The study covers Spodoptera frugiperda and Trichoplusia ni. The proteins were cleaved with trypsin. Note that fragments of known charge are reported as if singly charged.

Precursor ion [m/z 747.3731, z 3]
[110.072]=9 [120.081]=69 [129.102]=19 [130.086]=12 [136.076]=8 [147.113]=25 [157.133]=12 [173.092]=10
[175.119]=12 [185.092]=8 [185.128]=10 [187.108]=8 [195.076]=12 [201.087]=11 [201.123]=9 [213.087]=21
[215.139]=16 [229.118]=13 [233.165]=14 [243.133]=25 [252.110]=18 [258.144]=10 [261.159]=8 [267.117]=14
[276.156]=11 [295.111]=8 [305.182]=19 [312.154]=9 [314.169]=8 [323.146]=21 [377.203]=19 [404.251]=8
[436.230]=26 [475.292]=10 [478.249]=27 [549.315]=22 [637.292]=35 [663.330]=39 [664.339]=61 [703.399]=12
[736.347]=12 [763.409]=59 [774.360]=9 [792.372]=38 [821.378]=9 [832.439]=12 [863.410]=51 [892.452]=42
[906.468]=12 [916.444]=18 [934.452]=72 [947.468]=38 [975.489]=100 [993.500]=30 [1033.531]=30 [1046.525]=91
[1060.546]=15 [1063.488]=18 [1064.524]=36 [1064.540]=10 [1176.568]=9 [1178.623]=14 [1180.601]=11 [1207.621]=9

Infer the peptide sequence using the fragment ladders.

The precursor m/z of 747.3731 at charge 3+ translates to a neutral mass of 2239.097 Da.

y fragments, read from the C-terminus, starting with one water and one proton (19.018):
y1 147.113: +128.095 = K
y2 276.156: +129.043 = E
y3 377.203: +101.047 = T
y4 478.249: +101.046 = T
y6 663.330: +185.081 = a gap that fits A + N, or G + Q (order open)
y7 792.372: +129.042 = E
y8 863.410: +71.038 = A
y9 934.452: +71.042 = A
y10 1063.488: +129.036 = E
y11 1176.568: +113.080 = L/I
Mass difference, last y ion to MH+: 1063.54 = an unassigned stretch

From a start of one proton (1.007), the b ions read from the N-terminal end:
b2 252.110: +251.103 = a gap that fits H + N (order open)
b3 323.146: +71.036 = A
b4 436.230: +113.084 = L/I
b5 549.315: +113.085 = L/I
b6 664.339: +115.024 = D
b7 763.409: +99.070 = V
b8 892.452: +129.043 = E
b9 993.500: +101.048 = T
b10 1064.540: +71.040 = A

These singly charged ions give only part of the sequence: <251.103>ALLDVETALEAAE<185.081>TTEK. I and L are not distinguished.

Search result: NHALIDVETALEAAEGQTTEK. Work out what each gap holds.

NH accounts for the 251.103 gap (calc. 251.102).
GQ accounts for the 185.081 gap (calc. 185.080).
The whole peptide comes to 2239.097 Da, against 2239.097 measured.

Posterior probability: 99%
Assignments: 147.113 y1 +K | 276.156 y2 +E | 377.203 y3 +T | 478.249 y4 +T | 663.330 y6 +GQ | 792.372 y7 +E | 863.410 y8 +A | 934.452 y9 +A | 1063.488 y10 +E | 1176.568 y11 +L | 252.110 b2 +NH | 323.146 b3 +A | 436.230 b4 +L | 549.315 b5 +I | 664.339 b6 +D | 763.409 b7 +V | 892.452 b8 +E | 993.500 b9 +T | 1064.540 b10 +A | 129.102 y1-H2O | 130.086 y1-NH3 | 258.144 y2-H2O | 774.360 y7-H2O | 916.444 y9-H2O | 975.489 b9-H2O | 1046.525 b10-H2O | 157.133 internal-AL-CO | 173.092 internal-TA | 185.128 internal-AL | 201.087 internal-EA | 201.123 internal-ID-CO | 215.139 internal-LE-CO | 229.118 internal-ID | 243.133 internal-LE | 314.169 internal-ALE | 110.072 Imm-H